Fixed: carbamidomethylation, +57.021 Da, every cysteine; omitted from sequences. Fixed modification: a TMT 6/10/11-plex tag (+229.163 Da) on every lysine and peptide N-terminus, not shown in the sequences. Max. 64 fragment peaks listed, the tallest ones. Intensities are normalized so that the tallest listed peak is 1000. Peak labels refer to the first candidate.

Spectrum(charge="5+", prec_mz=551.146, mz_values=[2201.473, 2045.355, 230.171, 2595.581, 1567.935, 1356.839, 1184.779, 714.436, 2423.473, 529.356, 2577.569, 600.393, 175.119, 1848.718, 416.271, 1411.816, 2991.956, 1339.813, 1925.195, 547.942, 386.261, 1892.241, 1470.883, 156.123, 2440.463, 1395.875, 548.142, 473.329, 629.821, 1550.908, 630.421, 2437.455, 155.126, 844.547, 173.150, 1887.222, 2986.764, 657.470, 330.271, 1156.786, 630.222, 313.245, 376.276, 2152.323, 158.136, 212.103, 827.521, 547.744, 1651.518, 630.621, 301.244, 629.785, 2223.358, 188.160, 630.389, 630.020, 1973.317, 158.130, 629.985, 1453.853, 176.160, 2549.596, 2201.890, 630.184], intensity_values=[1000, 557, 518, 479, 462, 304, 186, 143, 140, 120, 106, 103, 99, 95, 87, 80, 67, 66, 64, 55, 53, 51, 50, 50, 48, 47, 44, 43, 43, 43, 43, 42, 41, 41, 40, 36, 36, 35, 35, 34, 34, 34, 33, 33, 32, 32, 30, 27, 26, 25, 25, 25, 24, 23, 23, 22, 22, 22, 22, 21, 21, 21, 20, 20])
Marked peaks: 175.12 y1 +R, 1356.84 y8, 1470.88 y9 +N, 1567.94 y10 +P, 1925.20 y11 +K, 2152.32 y13 +NL, 2223.36 y14 +A, 2423.47 y16 +SL, 416.27 b2 +VS, 529.36 b3 +L, 600.39 b4 +A, 714.44 b5 +N, 827.52 b6 +L, 1184.78 b7 +K, 1395.88 b9 +PN, 1339.81 y8-NH3, 1453.85 y9-NH3, 1550.91 y10-NH3, 301.24 a1, 1156.79 a7, 547.74 p-NH3^5, 230.17 cleaved tag, 547.94 p-NH3^5 M+1, 548.14 p-NH3^5 M+2
Match: VSLANLKPNPGSKKPER
Est. probability: 0.99
Could also be: nothing close
Monoisotopic mass: 2750.6942 Da | Matched intensity: 44% | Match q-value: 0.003 | Observed mass: 2750.694 Da

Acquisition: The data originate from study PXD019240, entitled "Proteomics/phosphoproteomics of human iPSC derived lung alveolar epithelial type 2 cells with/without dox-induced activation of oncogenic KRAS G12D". Material from Homo sapiens was analysed. Conditions of this sample: strain: iPSC line with NKX2-1 GFP and SFTPC tdTomato reporters; material: iPSC-derived alveolar epithelial type 2 cells; genotype: doxycycline-inducible KRAS G12D in AAVS1; extract: phosphopeptide enrichment; tmt mix: doxycycline vs vehicle. Cleaved with trypsin. Acquired on Q Exactive HF-X. Fragment m/z values are singly charged equivalents where a charge could be assigned, and as recorded otherwise.